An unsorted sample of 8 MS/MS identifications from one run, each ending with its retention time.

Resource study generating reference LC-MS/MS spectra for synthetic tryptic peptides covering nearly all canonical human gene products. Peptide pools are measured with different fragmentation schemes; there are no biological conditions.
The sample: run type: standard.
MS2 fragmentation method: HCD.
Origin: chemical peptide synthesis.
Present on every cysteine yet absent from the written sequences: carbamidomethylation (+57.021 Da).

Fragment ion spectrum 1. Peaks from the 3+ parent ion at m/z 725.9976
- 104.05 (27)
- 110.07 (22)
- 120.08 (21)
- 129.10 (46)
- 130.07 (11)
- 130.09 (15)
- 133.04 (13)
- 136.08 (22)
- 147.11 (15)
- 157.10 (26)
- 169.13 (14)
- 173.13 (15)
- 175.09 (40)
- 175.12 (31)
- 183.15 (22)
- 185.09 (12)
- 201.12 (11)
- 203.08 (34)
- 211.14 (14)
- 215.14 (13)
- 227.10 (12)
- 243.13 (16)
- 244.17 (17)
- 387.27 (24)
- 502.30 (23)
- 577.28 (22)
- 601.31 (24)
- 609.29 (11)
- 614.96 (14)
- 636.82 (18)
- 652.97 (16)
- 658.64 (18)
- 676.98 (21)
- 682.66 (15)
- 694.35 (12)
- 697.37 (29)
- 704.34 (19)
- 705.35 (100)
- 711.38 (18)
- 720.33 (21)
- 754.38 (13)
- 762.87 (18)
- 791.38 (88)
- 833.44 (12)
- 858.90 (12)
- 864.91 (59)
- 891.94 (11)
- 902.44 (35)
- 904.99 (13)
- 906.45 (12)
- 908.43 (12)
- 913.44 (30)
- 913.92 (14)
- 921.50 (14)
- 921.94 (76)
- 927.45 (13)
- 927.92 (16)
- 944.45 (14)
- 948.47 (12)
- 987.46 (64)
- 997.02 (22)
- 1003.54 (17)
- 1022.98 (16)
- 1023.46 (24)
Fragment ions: 175.12: y1 +R | 387.27: y3 +VI | 502.30: y4 +D | 754.38: y6 +HD | 601.31: y10^2 | 636.82: y11^2 +A | 705.35: y12^2 +H | 762.87: y13^2 +D | 791.38: y14^2 +G | 864.91: y15^2 +F | 921.94: y16^2 +N | 614.96: y16^3 | 987.46: y17^2 +M | 1022.98: y18^2 +A | 203.08: b2 +MA | 175.09: a2 | 720.33: precursor-NH3^3 | 104.05: Imm-M | 110.07: Imm-H | 120.08: Imm-F
Assignment: MAMNFGDHASGFRHDDVIR, 0.99
Elution time: 31.6 minutes

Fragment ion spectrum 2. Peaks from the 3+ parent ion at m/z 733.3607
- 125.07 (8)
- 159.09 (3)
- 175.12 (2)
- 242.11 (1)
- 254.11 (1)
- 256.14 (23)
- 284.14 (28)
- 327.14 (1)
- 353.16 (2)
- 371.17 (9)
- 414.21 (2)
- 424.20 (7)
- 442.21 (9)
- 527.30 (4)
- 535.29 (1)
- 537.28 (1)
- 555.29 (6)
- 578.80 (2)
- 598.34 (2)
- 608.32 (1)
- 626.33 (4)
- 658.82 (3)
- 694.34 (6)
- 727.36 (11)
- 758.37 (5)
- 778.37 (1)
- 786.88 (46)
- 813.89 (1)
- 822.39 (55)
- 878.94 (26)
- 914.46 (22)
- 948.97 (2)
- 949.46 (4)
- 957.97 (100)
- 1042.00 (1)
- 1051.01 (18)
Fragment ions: 175.12: y1 +R | 535.29: y9^2 | 578.80: y10^2 +S | 658.82: y11^2 +C | 694.34: y12^2 +A | 758.37: y13^2 +Q | 786.88: y14^2 +G | 822.39: y15^2 +A | 878.94: y16^2 +L | 914.46: y17^2 +A | 957.97: y18^2 +S | 1051.01: y19^2 +W | 284.14: b2 +PW | 371.17: b3 +S | 442.21: b4 +A | 555.29: b5 +L | 626.33: b6 +A | 414.21: y4-NH3 | 778.37: y14-NH3^2 | 813.89: y15-NH3^2 | 948.97: y18-H2O^2 | 949.46: y18-NH3^2 | 1042.00: y19-H2O^2 | 353.16: b3-H2O | 424.20: b4-H2O | 537.28: b5-H2O | 608.32: b6-H2O | 256.14: a2 | 527.30: a5 | 598.34: a6 | 727.36: precursor-H2O^3 | 159.09: Imm-W
Assignment: PWSALAGQACSPQRAWGAQR, 0.99
Elution time: 34.8 minutes

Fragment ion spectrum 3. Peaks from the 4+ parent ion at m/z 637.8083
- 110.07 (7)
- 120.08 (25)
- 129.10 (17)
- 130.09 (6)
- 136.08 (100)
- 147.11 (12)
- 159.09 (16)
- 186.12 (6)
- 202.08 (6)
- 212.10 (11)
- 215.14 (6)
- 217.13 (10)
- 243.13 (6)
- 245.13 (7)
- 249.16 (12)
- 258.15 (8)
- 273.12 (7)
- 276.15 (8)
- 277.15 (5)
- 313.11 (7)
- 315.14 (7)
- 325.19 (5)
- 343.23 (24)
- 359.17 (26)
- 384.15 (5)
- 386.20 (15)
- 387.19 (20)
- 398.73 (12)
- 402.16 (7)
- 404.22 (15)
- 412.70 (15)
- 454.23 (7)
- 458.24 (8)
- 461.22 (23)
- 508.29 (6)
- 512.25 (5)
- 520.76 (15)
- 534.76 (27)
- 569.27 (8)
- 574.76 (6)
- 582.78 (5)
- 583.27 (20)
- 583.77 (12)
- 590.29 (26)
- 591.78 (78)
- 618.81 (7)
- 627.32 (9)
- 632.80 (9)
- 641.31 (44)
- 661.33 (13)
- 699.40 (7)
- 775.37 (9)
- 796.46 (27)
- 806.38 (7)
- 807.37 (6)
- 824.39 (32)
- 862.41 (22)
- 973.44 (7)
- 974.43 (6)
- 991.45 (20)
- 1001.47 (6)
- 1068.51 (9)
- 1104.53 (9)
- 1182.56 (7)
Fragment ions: 147.11: y1 +K | 276.15: y2 +E | 404.22: y3 +Q | 590.29: y4 +W | 661.33: y5 +A | 775.37: y6 +N | 862.41: y7 +S | 991.45: y8 +E | 1104.53: y9 +I | 807.37: y20^3 | 508.29: b4 | 824.39: b7 +SND | 412.70: b7^2 | 461.22: b8^2 +P | 1068.51: b9 +F | 534.76: b9^2 | 1182.56: b10 +N | 591.78: b10^2 | 641.31: b11^2 +V | 129.10: y1-H2O | 130.09: y1-NH3 | 258.15: y2-H2O | 386.20: y3-H2O | 387.19: y3-NH3 | 973.44: y8-H2O | 974.43: y8-NH3 | 806.38: b7-H2O | 582.78: b10-H2O^2 | 632.80: b11-NH3^2 | 343.23: a3 | 202.08: int. SN | 215.14: int. LE-CO | 217.13: int. PF-CO | 243.13: int. LE | 245.13: int. PF | 249.16: int. YI-CO | 273.12: int. SNA | 277.15: int. YI | 315.14: int. WQ | 359.17: int. PFN | 402.16: int. ESNA | 458.24: int. PFNV | 110.07: Imm-H | 120.08: Imm-F | 136.08: Imm-Y | 159.09: Imm-W
Assignment: KLEHSNDPFNVYIESNAWQEK, 0.99
Elution time: 40.2 minutes

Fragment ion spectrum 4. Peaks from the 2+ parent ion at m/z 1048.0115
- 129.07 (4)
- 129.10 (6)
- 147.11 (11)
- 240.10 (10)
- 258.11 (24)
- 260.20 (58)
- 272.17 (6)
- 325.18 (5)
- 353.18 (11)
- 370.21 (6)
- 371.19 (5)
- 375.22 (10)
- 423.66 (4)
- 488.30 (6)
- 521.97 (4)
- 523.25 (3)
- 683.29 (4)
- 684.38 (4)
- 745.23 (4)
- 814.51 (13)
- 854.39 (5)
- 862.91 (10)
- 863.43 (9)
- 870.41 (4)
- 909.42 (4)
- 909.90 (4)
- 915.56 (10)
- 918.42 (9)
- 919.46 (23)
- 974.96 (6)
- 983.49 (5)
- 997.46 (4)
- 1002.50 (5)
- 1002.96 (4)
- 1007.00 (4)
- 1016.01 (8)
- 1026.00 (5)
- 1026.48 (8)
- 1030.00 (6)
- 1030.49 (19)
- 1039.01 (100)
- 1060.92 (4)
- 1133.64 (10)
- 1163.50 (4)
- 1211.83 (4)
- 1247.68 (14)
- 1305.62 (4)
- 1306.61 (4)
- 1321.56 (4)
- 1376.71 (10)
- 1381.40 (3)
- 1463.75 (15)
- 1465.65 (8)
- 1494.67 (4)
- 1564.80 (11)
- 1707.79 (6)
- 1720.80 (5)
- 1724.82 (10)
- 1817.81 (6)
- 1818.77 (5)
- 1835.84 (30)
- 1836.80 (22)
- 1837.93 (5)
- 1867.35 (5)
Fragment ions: 147.11: y1 +K | 260.20: y2 +L | 375.22: y3 +D | 488.30: y4 +L | 814.51: y7 +GRI | 915.56: y8 +T | 1133.64: y10 +SM | 1247.68: y11 +N | 1376.71: y12 +E | 1463.75: y13 +S | 1564.80: y14 +T | 1724.82: y15 +C | 862.91: y15^2 | 1837.93: y16 +L | 919.46: y16^2 | 983.49: y17^2 +Q | 258.11: b2 +EQ | 371.19: b3 +L | 1720.80: b15 | 1835.84: b16 +D | 918.42: b16^2 | 974.96: b17^2 +L | 129.10: y1-H2O | 1707.79: y15-NH3 | 854.39: y15-NH3^2 | 240.10: b2-H2O | 353.18: b3-H2O | 1817.81: b16-H2O | 1818.77: b16-NH3 | 909.42: b16-H2O^2 | 909.90: b16-NH3^2 | 1039.01: precursor-H2O^2
Assignment: EQLCTSENSMTGRILDLK, 0.99
Elution time: 39.5 minutes

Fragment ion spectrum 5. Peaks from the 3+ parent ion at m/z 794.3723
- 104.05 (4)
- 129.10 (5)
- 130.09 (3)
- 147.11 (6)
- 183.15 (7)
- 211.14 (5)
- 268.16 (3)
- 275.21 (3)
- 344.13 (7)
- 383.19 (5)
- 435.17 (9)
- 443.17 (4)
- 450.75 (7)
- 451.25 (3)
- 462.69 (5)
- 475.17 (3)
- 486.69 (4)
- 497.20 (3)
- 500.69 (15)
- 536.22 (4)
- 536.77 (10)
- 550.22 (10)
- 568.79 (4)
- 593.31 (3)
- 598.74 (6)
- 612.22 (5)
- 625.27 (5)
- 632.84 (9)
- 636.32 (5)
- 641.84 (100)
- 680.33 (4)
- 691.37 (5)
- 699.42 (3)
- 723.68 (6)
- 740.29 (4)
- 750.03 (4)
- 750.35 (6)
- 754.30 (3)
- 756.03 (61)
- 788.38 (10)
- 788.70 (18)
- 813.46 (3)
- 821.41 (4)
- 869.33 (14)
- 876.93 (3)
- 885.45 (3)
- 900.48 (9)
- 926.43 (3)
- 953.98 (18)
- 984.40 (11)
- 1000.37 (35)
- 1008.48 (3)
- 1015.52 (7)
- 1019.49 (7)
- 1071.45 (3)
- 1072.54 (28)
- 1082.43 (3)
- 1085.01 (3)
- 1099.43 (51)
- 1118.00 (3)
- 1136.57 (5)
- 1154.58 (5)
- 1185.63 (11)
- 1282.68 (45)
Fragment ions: 147.11: y1 +K | 275.21: y2 +K | 699.42: y6 | 813.46: y7 +N | 900.48: y8 +S | 450.75: y8^2 | 1015.52: y9 +D | 1072.54: y10 +G | 536.77: y10^2 | 1185.63: y11 +L | 593.31: y11^2 | 1282.68: y12 +P | 641.84: y12^2 | 691.37: y13^2 +V | 821.41: y15^2 +EM | 885.45: y16^2 +Q | 953.98: y17^2 +H | 1019.49: y18^2 +M | 1085.01: y19^2 +M | 723.68: y19^3 | 756.03: y20^3 +P | 344.13: b3 +DPM | 475.17: b4 +M | 612.22: b5 +H | 740.29: b6 +Q | 869.33: b7 +E | 435.17: b7^2 | 1000.37: b8 +M | 500.69: b8^2 | 1099.43: b9 +V | 550.22: b9^2 | 598.74: b10^2 +P | 1118.00: b20^2 | 129.10: y1-H2O | 130.09: y1-NH3 | 632.84: y12-H2O^2 | 876.93: y16-NH3^2 | 1082.43: b9-NH3 | 1071.45: a9 | 788.38: precursor-H2O^3 | 788.70: precursor-NH3^3 | 183.15: int. PL-CO | 211.14: int. PL | 268.16: int. PLG | 383.19: int. PLGD | 497.20: int. PMMH | 754.30: int. PMMHQE | 104.05: Imm-M
Assignment: DPMMHQEMVPLGDSNSHSLKK, 0.99
Elution time: 29.2 minutes

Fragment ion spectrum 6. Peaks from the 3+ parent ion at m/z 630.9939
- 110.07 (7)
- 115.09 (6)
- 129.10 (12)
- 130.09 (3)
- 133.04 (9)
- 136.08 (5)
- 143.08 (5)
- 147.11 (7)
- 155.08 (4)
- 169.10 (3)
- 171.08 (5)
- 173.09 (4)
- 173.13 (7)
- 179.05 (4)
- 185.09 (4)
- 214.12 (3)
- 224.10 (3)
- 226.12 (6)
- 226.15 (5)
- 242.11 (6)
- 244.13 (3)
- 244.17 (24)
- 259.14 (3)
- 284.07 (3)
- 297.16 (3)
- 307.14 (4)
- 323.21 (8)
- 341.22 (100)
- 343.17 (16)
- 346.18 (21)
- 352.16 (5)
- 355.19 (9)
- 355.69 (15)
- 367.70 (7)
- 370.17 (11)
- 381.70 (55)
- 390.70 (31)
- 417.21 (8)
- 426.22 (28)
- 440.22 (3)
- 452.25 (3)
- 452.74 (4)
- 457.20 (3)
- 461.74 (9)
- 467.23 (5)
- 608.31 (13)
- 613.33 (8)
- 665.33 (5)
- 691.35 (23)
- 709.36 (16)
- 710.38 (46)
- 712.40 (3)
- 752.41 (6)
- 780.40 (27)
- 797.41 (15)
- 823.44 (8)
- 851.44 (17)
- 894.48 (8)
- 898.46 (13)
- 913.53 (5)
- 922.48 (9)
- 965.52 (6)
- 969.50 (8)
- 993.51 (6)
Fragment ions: 147.11: y1 +K | 244.17: y2 +P | 341.22: y3 +P | 613.33: y6 +GSQ | 710.38: y7 +P | 355.69: y7^2 | 797.41: y8 +S | 898.46: y9 +T | 969.50: y10 +A | 343.17: b3 +ARD | 440.22: b4 +P | 608.31: b6 +PA | 709.36: b7 +T | 355.19: b7^2 | 780.40: b8 +A | 390.70: b8^2 | 851.44: b9 +A | 426.22: b9^2 | 922.48: b10 +A | 461.74: b10^2 | 993.51: b11 +A | 129.10: y1-H2O | 130.09: y1-NH3 | 226.15: y2-H2O | 323.21: y3-H2O | 452.25: y4-NH3 | 691.35: b7-H2O | 346.18: b7-H2O^2 | 381.70: b8-H2O^2 | 417.21: b9-H2O^2 | 452.74: b10-H2O^2 | 752.41: a8 | 823.44: a9 | 894.48: a10 | 965.52: a11 | 115.09: int. AA-CO | 143.08: int. AA | 155.08: int. PG | 169.10: int. PA | 173.09: int. AT | 185.09: int. SP | 214.12: int. AAA | 224.10: int. SPG-H2O | 226.12: int. QP | 242.11: int. SPG | 244.13: int. ATA | 370.17: int. PGSQ | 467.23: int. PGSQP
Assignment: ARDPPATAAAATSPGSQPPK, 0.99
Elution time: 18.5 minutes

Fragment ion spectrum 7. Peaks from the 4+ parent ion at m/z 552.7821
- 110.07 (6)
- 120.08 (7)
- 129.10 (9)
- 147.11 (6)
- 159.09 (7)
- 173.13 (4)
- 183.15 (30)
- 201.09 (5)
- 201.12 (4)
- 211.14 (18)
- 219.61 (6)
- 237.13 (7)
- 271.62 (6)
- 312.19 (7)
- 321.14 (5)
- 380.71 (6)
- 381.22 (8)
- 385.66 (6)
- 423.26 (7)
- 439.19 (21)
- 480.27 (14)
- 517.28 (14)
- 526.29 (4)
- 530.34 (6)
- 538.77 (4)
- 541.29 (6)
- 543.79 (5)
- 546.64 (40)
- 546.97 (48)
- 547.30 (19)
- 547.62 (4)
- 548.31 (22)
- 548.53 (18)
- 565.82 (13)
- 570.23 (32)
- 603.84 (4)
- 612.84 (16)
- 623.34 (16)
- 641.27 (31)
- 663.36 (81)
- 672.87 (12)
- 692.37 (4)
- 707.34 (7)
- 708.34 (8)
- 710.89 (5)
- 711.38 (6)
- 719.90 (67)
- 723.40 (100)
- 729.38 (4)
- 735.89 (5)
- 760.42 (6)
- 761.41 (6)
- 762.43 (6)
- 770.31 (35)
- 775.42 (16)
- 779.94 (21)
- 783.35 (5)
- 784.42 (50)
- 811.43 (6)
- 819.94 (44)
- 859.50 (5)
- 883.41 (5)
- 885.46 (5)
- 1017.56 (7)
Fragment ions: 147.11: y1 +K | 530.34: y4 +QRV | 859.50: y7 +ESL | 548.31: y9^2 +HV | 612.84: y10^2 +E | 663.36: y11^2 +T | 719.90: y12^2 +L | 480.27: y12^3 | 784.42: y13^2 +E | 819.94: y14^2 +A | 885.46: y15^2 +M | 237.13: b2 +HV | 439.19: b4 +DS | 570.23: b5 +M | 641.27: b6 +A | 321.14: b6^2 | 770.31: b7 +E | 385.66: b7^2 | 883.41: b8 +L | 783.35: b14^2 | 129.10: y1-H2O | 603.84: y10-H2O^2 | 710.89: y12-H2O^2 | 711.38: y12-NH3^2 | 775.42: y13-H2O^2 | 811.43: y14-NH3^2 | 548.53: precursor-NH3^4 | 173.13: int. SL-CO | 201.09: int. AE | 201.12: int. SL | 110.07: Imm-H
Assignment: HVDSMAELTEHVESLQRVK, 0.99
Elution time: 38.4 minutes

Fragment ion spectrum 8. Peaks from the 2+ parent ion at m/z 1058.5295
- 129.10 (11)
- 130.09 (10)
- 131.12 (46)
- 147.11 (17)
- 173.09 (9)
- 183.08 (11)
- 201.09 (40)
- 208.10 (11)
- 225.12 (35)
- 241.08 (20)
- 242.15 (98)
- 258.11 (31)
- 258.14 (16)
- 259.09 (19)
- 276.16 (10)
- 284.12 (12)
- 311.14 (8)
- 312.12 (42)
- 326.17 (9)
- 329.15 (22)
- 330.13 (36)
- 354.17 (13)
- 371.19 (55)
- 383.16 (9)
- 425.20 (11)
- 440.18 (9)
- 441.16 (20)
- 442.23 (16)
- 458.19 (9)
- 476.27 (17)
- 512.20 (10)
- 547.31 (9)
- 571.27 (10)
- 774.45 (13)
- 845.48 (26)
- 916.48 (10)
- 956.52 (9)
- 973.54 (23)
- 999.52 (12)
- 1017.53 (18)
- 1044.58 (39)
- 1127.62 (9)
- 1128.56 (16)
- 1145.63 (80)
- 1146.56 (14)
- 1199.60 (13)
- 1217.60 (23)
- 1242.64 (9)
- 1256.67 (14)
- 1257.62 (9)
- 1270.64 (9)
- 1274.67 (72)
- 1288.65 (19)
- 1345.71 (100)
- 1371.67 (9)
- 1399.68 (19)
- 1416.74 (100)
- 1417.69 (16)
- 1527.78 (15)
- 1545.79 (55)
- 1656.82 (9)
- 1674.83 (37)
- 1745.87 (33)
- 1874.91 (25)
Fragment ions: 147.11: y1 +K | 276.16: y2 +E | 476.27: y4 +SL | 547.31: y5 +A | 774.45: y7 +RA | 845.48: y8 +A | 973.54: y9 +Q | 1044.58: y10 +A | 1145.63: y11 +T | 1274.67: y12 +E | 1345.71: y13 +A | 1416.74: y14 +A | 1545.79: y15 +E | 1674.83: y16 +E | 1745.87: y17 +A | 1874.91: y18 +E | 242.15: b2 +LQ | 371.19: b3 +E | 442.23: b4 +A | 571.27: b5 +E | 129.10: y1-H2O | 130.09: y1-NH3 | 258.14: y2-H2O | 956.52: y9-NH3 | 1127.62: y11-H2O | 1256.67: y12-H2O | 1527.78: y15-H2O | 1656.82: y16-H2O | 225.12: b2-NH3 | 354.17: b3-NH3 | 425.20: b4-NH3 | 173.09: int. TA | 183.08: int. EA-H2O | 201.09: int. EA | 241.08: int. EE-H2O | 258.11: int. QE | 259.09: int. EE | 311.14: int. QEA-H2O | 312.12: int. EAE-H2O | 329.15: int. QEA | 330.13: int. EAE | 458.19: int. QEAE
Assignment: LQEAEEAAETAQARAASLEK, 0.99
Elution time: 34.1 minutes